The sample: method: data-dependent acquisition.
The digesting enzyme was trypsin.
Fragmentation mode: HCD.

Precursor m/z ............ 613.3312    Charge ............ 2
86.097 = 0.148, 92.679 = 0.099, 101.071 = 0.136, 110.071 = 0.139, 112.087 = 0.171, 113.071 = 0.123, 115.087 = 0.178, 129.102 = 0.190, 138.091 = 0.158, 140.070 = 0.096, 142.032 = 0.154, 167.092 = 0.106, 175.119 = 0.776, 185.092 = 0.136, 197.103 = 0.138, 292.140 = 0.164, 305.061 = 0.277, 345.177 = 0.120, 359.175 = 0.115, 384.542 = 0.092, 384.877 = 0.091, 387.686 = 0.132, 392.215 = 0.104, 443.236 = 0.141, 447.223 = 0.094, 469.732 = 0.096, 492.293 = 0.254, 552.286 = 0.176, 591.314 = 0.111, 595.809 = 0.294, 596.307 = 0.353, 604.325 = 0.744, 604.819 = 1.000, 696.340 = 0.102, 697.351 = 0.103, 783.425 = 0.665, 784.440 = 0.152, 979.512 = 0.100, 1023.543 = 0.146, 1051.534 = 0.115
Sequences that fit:
- QTGRPH(cam)GFLR (prob. 0.40)
- anything else (prob. 0.60)
Identified fragments: 86.097 imm L/I, 101.071 a(1), 110.071 imm H, 112.087 imm R-NH3, 175.119 y(1), 292.140 PH(cam) internal, 359.175 b(6)-NH3++, 387.686 b(7)-NH3++, 392.215 y(6)++, 443.236 b(4), 469.732 b(8)++, 492.293 y(4), 604.325 p-H2O++, 604.819 p-NH3++, 783.425 y(6), 979.512 y(8)-NH3, 1023.543 a(9), 1051.534 b(9)